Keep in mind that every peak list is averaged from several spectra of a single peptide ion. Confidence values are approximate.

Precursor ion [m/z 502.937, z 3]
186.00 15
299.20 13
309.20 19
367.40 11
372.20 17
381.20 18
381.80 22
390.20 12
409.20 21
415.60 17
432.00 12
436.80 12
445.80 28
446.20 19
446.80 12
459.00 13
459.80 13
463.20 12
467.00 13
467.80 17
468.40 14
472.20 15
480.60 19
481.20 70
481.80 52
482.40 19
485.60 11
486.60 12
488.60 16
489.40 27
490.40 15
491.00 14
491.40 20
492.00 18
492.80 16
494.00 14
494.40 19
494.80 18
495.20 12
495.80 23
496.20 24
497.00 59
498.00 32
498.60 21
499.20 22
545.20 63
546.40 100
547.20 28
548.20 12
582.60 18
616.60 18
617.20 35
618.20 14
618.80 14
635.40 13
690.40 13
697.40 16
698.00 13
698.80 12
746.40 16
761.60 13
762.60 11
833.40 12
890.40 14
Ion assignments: {"546.40": "y5", "481.20": "b9++", "497.00": "precursor-H2O+++", "617.20": "y6", "445.80": "b8++", "489.40": "y4", "409.20": "y8++", "746.40": "y7", "697.40": "y13++", "618.20": "y6 M+1", "761.60": "b7", "690.40": "b6", "299.20": "b3", "390.20": "y3"}
Top candidate: IGKPFFAEAGVENK
P(correct): 99%
Molecular formula: C70H107N17O20 | Explained intensity: 33% | Bonds covered: 8 of 13 | Stretches of unproven order: G2-K3, P4-F6, E12-K14

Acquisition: The analysed material came from Danio rerio. The technique used to fragment the peptides was CID. Low-resolution MS/MS; allow 0.5 m/z on fragment masses.